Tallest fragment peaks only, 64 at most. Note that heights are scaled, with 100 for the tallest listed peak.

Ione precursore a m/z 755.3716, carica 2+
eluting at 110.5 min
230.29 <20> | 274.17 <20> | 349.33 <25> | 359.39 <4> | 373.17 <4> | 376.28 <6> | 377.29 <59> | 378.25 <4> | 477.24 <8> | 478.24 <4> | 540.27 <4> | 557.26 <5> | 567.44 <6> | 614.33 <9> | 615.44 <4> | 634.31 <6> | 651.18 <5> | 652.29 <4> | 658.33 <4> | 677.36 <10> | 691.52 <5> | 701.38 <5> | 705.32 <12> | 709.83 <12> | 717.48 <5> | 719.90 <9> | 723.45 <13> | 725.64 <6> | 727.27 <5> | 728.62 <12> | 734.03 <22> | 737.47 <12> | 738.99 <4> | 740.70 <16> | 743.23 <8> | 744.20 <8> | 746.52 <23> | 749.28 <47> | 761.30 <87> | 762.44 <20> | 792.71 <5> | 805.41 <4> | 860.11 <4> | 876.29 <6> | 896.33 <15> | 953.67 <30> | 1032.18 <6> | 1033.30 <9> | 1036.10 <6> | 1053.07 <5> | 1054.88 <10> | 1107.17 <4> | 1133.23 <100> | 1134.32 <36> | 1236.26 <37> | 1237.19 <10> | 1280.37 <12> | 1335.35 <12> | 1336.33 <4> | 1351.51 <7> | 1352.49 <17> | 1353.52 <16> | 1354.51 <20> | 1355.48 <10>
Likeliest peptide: (tmt)-FPC(cam)DFGPGEVR
Certainty: 0.99
Precursor error: +0.1 ppm | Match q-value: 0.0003
Fragment annotation: 274.17 -> y2, 349.33 -> a1, 377.29 -> b1, 378.25 -> b1 isotope, 540.27 -> y5-NH3, 557.26 -> y5, 567.44 -> y10(2+), 614.33 -> y6, 615.44 -> y6 isotope, 634.31 -> b3, 743.23 -> y7-H2O, 744.20 -> y7-NH3, 746.52 -> precursor-H2O(2+), 749.28 -> b4, 761.30 -> y7, 762.44 -> y7 isotope, 876.29 -> y8, 896.33 -> b5, 1133.23 -> y10, 1134.32 -> y10 isotope, 1236.26 -> b9, 1237.19 -> b9 isotope, 1335.35 -> b10, 1336.33 -> b10 isotope

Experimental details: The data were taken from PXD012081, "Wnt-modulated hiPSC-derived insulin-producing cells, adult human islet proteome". Origin (species): Homo sapiens. Recorded for this sample: run type: fraction series; material: hiPSC-derived pancreatic endocrine cells and adult pancreatic islets (mixed in TMT pool); extract: basic pH reversed-phase peptide fraction. Cleaved with trypsin. MS2 spectra: CID, acquired on Orbitrap Fusion. Fragment m/z values are accurate only to about 0.5.